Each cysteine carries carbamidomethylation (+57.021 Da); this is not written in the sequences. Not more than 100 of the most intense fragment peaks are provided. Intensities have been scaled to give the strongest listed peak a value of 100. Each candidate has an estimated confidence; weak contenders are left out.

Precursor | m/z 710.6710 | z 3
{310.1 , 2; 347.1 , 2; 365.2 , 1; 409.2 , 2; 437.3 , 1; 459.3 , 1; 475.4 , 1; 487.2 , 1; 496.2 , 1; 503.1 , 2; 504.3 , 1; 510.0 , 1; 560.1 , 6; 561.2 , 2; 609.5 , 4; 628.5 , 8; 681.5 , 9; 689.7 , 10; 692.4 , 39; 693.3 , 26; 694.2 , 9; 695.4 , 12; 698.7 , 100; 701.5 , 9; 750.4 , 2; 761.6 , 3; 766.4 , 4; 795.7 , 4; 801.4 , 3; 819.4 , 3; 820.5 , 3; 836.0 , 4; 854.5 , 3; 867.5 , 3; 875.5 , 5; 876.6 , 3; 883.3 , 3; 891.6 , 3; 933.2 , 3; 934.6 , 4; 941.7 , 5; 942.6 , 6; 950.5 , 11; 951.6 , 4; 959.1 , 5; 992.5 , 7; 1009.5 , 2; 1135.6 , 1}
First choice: unassigned

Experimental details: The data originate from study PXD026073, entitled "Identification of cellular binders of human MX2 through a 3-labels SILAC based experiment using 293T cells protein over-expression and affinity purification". Species: Homo sapiens. Experimental condition: strain: 293T; material: cell lysate; extract: streptavidin affinity purification. The peptides result from digestion with trypsin. Acquired on LTQ Orbitrap Velos. Fragment tolerance: 0.5 m/z.